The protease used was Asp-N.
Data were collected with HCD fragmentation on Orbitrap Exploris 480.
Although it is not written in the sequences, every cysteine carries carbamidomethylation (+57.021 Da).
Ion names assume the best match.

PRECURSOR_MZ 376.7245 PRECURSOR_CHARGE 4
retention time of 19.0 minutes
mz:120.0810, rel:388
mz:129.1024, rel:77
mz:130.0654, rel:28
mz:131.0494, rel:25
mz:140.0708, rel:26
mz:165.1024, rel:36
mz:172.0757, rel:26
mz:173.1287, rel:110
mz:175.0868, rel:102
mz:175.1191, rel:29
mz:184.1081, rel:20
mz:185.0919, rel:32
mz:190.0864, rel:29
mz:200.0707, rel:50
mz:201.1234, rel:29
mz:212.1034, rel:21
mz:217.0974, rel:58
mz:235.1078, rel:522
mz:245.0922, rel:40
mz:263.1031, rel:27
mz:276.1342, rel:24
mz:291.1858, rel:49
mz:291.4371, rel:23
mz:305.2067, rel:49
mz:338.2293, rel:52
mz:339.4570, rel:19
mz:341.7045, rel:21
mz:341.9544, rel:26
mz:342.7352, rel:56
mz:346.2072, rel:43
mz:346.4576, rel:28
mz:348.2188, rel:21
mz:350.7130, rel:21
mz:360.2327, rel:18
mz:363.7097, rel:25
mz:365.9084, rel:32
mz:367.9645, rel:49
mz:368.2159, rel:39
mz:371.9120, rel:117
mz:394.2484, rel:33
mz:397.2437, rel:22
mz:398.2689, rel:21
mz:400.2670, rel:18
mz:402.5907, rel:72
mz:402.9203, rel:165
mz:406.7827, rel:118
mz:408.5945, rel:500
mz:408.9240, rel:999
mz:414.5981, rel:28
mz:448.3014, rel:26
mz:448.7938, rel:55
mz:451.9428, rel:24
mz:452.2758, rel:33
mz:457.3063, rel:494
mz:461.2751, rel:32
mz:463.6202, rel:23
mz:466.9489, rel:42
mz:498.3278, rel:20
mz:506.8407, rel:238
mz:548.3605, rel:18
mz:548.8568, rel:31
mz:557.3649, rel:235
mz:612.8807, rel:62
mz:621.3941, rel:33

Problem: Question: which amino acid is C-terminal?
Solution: R = arginine.

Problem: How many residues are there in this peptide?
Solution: It contains 12 residues.

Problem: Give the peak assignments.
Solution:
120.0810 Imm-F
173.1287 int. TV-CO
175.1191 y1
201.1234 int. TV
235.1078 a2
245.0922 b2-H2O
263.1031 b2
276.1342 int. FQ
305.2067 y7+++
338.2293 y8+++
342.7352 y5++
371.9120 y9+++
398.2689 y6-NH3++
400.2670 y3
406.7827 y6++
414.5981 y10+++
448.3014 y7-H2O++
448.7938 y7-NH3++
457.3063 y7++
463.6202 y11+++
498.3278 y8-NH3++
506.8407 y8++
548.3605 y9-H2O++
548.8568 y9-NH3++
557.3649 y9++
612.8807 y10-NH3++
621.3941 y10++

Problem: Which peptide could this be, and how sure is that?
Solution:
  DFQTVTKKRKPR [99%]

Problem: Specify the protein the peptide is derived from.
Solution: Uncharacterized protein LOC113496765 (LOC113496765, A0A7E5VU75), residues 896 to 907; number of other genes with the same peptide: 1.

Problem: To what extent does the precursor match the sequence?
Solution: Using the theoretical m/z of 376.7243, one obtains an error of +0.5 ppm.